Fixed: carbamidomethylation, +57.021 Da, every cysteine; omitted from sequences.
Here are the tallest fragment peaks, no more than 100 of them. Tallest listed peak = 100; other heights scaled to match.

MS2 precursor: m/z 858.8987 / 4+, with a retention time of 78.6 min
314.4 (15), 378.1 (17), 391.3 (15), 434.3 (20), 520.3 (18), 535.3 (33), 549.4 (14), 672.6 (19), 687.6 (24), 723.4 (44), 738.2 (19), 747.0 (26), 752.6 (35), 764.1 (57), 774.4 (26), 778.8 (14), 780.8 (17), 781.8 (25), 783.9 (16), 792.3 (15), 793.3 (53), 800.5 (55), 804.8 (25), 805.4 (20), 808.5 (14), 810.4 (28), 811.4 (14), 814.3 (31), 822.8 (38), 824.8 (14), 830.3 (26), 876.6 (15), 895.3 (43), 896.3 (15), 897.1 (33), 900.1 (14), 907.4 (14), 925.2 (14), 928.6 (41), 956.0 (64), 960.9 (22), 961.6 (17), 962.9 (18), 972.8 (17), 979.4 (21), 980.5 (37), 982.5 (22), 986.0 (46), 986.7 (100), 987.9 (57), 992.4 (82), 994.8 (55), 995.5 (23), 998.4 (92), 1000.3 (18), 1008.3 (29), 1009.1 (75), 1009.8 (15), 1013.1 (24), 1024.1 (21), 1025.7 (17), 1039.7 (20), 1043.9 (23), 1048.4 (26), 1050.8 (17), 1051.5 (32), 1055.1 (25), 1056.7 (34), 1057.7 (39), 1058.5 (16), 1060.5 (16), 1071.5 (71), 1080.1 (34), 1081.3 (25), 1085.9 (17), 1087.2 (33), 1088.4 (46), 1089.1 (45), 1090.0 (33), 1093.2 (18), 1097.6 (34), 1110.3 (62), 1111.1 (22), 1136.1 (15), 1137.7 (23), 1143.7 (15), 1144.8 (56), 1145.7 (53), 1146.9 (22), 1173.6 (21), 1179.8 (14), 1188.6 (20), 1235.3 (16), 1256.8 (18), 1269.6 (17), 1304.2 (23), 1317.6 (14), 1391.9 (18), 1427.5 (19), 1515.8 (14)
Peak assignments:
434.3 y3 +CVR
535.3 y4 +T
723.4 y6 +ST
810.4 y7 +S
1057.7 y9 +CS
1144.8 y10 +S
672.6 y12++ +QA
1009.1 y18++
314.4 b3 +SLL
986.0 b9
1143.7 b11 +GT
1256.8 b12 +I
752.6 b14++ +CS
895.3 b17++ +GDI
1039.7 y9-H2O
1025.7 b10-NH3
979.4 b18-H2O++
811.4 y7 M+1
Call: SLLQPNKFGGTICSGDIWDQASCSSSTTCVR 99%
Modifications: only the fixed ones | Calculated monoisotopic mass: 3431.5544 Da | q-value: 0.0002 | Protein match: Complement component C8 alpha chain (C8A, P07357) | Neutral mass: 3431.566 Da

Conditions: Species sampled: Homo sapiens. Plasma immunodepleted of 14 abundant proteins (MARS-14), acetone precipitated, S-Trap trypsin digestion; nanoLC (125 min gradient, C18) on Orbitrap Elite, label-free quantification with MaxQuant. Sample conditions: material: blood plasma, immunodepleted of 14 abundant proteins. Digestion: trypsin. Mass spectrometer: LTQ Orbitrap Elite. Fragmentation method: CID. The fragment scans are low resolution (about ±0.5 m/z).